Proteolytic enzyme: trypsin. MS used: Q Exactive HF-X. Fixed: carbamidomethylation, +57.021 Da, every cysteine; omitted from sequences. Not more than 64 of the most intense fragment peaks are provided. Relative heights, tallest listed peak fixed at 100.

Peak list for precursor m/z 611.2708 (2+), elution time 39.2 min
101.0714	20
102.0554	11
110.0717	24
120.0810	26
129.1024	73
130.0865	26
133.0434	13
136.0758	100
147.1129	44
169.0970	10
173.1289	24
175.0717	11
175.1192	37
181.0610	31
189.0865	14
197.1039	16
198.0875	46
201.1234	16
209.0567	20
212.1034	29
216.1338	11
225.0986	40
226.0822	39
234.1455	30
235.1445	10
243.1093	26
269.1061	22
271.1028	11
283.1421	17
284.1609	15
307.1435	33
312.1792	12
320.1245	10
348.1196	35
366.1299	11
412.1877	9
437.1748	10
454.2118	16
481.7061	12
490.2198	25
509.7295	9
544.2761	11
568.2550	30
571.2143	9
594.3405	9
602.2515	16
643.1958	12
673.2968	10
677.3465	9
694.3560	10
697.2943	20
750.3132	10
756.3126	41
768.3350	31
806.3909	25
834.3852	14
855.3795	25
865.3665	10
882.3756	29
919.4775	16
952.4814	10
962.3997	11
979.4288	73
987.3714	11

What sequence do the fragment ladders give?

The precursor has m/z 611.2708 and charge 2+, which gives a neutral mass of 1220.527 Da.

We read the y series from the C-terminus, starting from water plus a proton (19.018):
y1 147.1129: +128.0951 = K
y2 307.1435: +160.0306 = C(+57.02)
y4 568.2550: +261.1115 = a gap consistent with F + N
y5 697.2943: +129.0393 = E
y7 882.3756: +185.0813 = a gap consistent with A + N, or G + Q
y8 979.4288: +97.0532 = P
From the final y ion to the whole peptide (MH+): 242.11 = a gap consistent with N + Q

b fragments, read from the N-terminus, starting with one proton (1.007):
b2 243.1093: +242.1020 = a gap consistent with N + Q
b? 768.3350: +525.2257 = unidentified residues
Gap from the last b ion to MH+ - H2O: 435.19 = unidentified residues

b 768.3350 plus y 568.2550 differs from the neutral mass plus two protons by 114.05 = N
b 768.3350 plus y 307.1435 differs from the neutral mass plus two protons by 147.06 = F

Combined: [242.1020 Da]P[185.0813 Da]ENFCK. These steps give only the mass of each gap.

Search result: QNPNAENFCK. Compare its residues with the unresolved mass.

QN weighs 242.102, for the gap of 242.1020.
NA weighs 185.080, for the gap of 185.0813.
Total: 1220.524 Da calculated, 1220.527 Da from the precursor.

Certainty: 0.99
Peaks accounted for: 101.07 a1, 102.06 imm. E, 120.08 imm. F, 129.10 y1-H2O, 130.09 y1-NH3, 133.04 imm. C(cam), 147.11 y1, 225.10 b2-H2O, 226.08 b2-NH3, 243.11 b2, 283.14 internal-PNA, 307.14 y2, 437.17 b4-NH3, 481.71 y8-NH3^2+, 490.22 y8^2+, 568.26 y4, 673.30 internal-PNAENF, 697.29 y5, 750.31 b7-H2O, 768.34 b7, 882.38 y7, 962.40 y8-NH3, 979.43 y8